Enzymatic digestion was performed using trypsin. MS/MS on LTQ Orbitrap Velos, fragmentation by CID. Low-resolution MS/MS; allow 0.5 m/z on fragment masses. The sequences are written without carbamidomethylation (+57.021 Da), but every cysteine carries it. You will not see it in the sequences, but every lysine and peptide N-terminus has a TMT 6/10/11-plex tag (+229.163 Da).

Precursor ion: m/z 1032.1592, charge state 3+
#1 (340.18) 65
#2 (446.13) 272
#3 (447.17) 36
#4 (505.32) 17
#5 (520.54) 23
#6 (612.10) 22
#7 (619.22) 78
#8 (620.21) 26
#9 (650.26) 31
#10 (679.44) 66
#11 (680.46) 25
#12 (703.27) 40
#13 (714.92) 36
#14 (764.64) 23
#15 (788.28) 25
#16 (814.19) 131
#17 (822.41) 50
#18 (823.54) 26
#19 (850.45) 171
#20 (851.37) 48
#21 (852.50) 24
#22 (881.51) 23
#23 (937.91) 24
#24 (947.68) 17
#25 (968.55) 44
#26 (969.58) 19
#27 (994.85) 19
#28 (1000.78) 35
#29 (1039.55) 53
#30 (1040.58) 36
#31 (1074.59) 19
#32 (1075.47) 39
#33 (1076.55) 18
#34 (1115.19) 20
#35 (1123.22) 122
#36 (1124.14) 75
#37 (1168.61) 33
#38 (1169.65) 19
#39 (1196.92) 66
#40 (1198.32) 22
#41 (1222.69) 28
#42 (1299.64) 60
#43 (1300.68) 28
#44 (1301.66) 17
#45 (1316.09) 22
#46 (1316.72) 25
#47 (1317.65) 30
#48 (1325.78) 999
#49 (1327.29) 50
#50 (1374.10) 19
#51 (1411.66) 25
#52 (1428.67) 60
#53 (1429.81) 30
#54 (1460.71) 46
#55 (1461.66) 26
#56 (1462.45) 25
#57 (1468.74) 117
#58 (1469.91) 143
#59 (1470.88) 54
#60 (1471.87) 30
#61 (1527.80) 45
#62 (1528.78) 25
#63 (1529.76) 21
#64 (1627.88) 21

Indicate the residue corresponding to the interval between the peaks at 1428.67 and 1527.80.
The peaks are 99.13 apart, matching valine (V) with residue mass 99.07.

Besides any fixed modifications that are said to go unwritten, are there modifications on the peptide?
No modifications to list.

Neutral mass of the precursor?
3093.456 Da, i.e. (m/z − 1.00728) × 3.

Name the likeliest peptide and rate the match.
1. TDPCFPAGFMDVVEMEASSDKFR - near certain

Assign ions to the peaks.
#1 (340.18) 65 y3++
#2 (446.13) 272 b2
#3 (447.17) 36 b2 isotope
#4 (505.32) 17 ?
#5 (520.54) 23 ?
#6 (612.10) 22 ?
#7 (619.22) 78 ?
#8 (620.21) 26 ?
#9 (650.26) 31 ?
#10 (679.44) 66 y3
#11 (680.46) 25 y3 isotope
#12 (703.27) 40 b4
#13 (714.92) 36 y10++
#14 (764.64) 23 ?
#15 (788.28) 25 ?
#16 (814.19) 131 y12++
#17 (822.41) 50 a5
#18 (823.54) 26 ?
#19 (850.45) 171 b5
#20 (851.37) 48 b5 isotope
#21 (852.50) 24 ?
#22 (881.51) 23 y5
#23 (937.91) 24 ?
#24 (947.68) 17 ?
#25 (968.55) 44 y6
#26 (969.58) 19 y6 isotope
#27 (994.85) 19 ?
#28 (1000.78) 35 ?
#29 (1039.55) 53 y7
#30 (1040.58) 36 y7 isotope
#31 (1074.59) 19 ?
#32 (1075.47) 39 b8
#33 (1076.55) 18 b8 isotope
#34 (1115.19) 20 ?
#35 (1123.22) 122 y18++
#36 (1124.14) 75 ?
#37 (1168.61) 33 y8
#38 (1169.65) 19 y8 isotope
#39 (1196.92) 66 ?
#40 (1198.32) 22 ?
#41 (1222.69) 28 b9
#42 (1299.64) 60 y9
#43 (1300.68) 28 y9 isotope
#44 (1301.66) 17 ?
#45 (1316.09) 22 y21-H2O++
#46 (1316.72) 25 ?
#47 (1317.65) 30 ?
#48 (1325.78) 999 ?
#49 (1327.29) 50 ?
#50 (1374.10) 19 ?
#51 (1411.66) 25 y10-NH3
#52 (1428.67) 60 y10
#53 (1429.81) 30 y10 isotope
#54 (1460.71) 46 b22++
#55 (1461.66) 26 ?
#56 (1462.45) 25 ?
#57 (1468.74) 117 b11
#58 (1469.91) 143 ?
#59 (1470.88) 54 ?
#60 (1471.87) 30 ?
#61 (1527.80) 45 y11
#62 (1528.78) 25 y11 isotope
#63 (1529.76) 21 ?
#64 (1627.88) 21 ?

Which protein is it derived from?
40S ribosomal protein S4 (PECAL_3P09640, A0A8J2SF97), residues 78 to 100.

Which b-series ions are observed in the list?
b2, b4, b5, b8, b9, b11 and b22.

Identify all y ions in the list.
y3, y5, y6, y7, y8, y9, y10, y11, y12 and y18.

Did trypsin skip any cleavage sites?
1, C-terminal to K21.